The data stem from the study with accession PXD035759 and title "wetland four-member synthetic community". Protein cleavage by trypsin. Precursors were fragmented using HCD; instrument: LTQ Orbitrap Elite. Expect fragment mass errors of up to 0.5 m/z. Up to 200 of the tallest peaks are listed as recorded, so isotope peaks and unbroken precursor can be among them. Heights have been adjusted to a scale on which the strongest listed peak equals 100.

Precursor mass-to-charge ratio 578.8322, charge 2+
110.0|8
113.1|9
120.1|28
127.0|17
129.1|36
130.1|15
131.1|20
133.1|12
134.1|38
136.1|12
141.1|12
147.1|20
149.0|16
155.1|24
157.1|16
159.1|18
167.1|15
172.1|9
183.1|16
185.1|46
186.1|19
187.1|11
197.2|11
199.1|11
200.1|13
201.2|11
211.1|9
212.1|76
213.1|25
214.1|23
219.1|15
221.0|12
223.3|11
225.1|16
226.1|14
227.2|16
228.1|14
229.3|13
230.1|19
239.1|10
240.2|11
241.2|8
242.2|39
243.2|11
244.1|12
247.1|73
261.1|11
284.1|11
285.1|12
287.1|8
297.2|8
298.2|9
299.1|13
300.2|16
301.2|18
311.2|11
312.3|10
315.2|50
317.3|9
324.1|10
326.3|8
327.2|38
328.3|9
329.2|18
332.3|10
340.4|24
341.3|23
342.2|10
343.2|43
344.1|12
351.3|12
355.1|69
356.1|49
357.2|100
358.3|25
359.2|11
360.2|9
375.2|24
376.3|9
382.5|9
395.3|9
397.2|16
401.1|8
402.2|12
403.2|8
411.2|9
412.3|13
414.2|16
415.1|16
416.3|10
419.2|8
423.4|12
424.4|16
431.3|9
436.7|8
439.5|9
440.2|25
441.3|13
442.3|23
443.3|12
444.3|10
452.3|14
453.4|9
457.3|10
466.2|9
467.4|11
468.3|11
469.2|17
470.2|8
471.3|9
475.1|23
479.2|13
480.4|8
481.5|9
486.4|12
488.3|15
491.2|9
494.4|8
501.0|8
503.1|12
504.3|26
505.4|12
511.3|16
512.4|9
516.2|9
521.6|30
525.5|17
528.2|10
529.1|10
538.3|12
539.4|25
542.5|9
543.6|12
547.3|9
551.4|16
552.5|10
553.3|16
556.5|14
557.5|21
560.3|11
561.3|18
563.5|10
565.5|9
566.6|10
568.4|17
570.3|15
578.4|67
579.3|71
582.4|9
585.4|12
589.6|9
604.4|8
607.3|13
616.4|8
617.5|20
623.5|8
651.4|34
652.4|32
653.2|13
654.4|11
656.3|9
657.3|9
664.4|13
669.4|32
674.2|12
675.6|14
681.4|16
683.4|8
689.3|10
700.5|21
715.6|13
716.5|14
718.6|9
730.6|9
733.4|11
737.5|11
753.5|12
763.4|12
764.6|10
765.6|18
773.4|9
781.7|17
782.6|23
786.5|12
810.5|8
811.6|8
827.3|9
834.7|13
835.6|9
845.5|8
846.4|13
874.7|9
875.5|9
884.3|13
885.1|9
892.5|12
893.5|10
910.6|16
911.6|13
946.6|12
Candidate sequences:
* GTAIVNLLQLD, probability 99%
PTMs: none | Mass error: -0.1 ppm | Matched intensity: 15% | Bonds covered: 8 of 10 | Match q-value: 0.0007 | From protein: DNA gyrase subunit A (gyrA, B8I2A6) | Position in protein: 589-599 | Organism: Ruminiclostridium cellulolyticum | Observed mass: 1155.650 Da | Cleavage: one end was not made by the enzyme | Order taken from the database: G1-T2, N6-L7
Peak annotations:
| m/z | ion |
|---|---|
| 134.1 | y1 |
| 247.1 | y2 |
| 375.2 | y3 |
| 488.3 | y4 |
| 159.1 | b2 |
| 230.1 | b3 |
| 343.2 | b4 |
| 442.3 | b5 |
| 669.4 | b7 |
| 141.1 | b2-18 |
| 212.1 | b3-18 |
| 538.3 | b6-18 |
| 651.4 | b7-18 |
| 892.5 | b9-18 |
| 131.1 | a2 |
| 315.2 | a4 |